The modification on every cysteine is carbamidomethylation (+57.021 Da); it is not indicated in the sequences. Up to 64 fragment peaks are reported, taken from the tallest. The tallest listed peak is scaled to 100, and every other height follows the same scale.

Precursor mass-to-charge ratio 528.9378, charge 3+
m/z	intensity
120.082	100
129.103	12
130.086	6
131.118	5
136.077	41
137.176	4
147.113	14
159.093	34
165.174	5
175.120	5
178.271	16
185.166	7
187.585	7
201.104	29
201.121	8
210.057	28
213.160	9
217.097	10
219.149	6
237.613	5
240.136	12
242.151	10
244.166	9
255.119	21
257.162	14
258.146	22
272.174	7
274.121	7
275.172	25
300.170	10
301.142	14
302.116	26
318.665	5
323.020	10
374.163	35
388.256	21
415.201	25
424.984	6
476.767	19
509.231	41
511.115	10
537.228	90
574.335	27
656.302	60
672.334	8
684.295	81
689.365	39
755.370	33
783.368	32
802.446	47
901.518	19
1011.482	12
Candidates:
* RGCYFVLDWLQK - confident
Modified residues: only the fixed ones
Formula: C74H109N19O18S
Monoisotopic mass: 1583.7919 Da
Share of listed intensity explained: 80%
Cleavages seen: 9 of 11
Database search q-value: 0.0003
Protein: Ribosomal biogenesis protein LAS1L (LAS1L, Q9Y4W2)
Residues: 171-182
Precursor neutral mass: 1583.792 Da
Fragment assignments: 147.113 y1 | 275.172 y2 | 388.256 y3 | 574.335 y4 | 689.365 y5 | 802.446 y6 | 901.518 y7 | 374.163 b3 | 187.585 b3(2+) | 537.228 b4 | 684.295 b5 | 783.368 b6 | 1011.482 b8 | 129.103 y1-H2O | 130.086 y1-NH3 | 257.162 y2-H2O | 258.146 y2-NH3 | 672.334 y5-NH3 | 509.231 a4 | 656.302 a5 | 755.370 a6 | 185.166 internal VL-CO | 213.160 internal VL | 242.151 internal LQ | 272.174 internal WL-CO | 274.121 internal DW-CO | 300.170 internal WL | 302.116 internal DW | 415.201 internal LDW | 120.082 Imm-F | 136.077 Imm-Y | 159.093 Imm-W

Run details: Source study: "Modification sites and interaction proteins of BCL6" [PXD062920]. Organism(s): Homo sapiens. The study maps post-translational modification sites of the transcriptional repressor BCL6 and identifies its interacting proteins. BCL6 immunocomplexes were separated by gel, and the BCL6 band was excised and analysed by mass spectrometry. Sample details: material: BCL6 immunocomplex gel band; extract: BCL6 immunoprecipitation, in-gel trypsin digest; treatment: bait: BCL6. Cleaved with trypsin. Instrument: Orbitrap Fusion Lumos (fragmentation by HCD).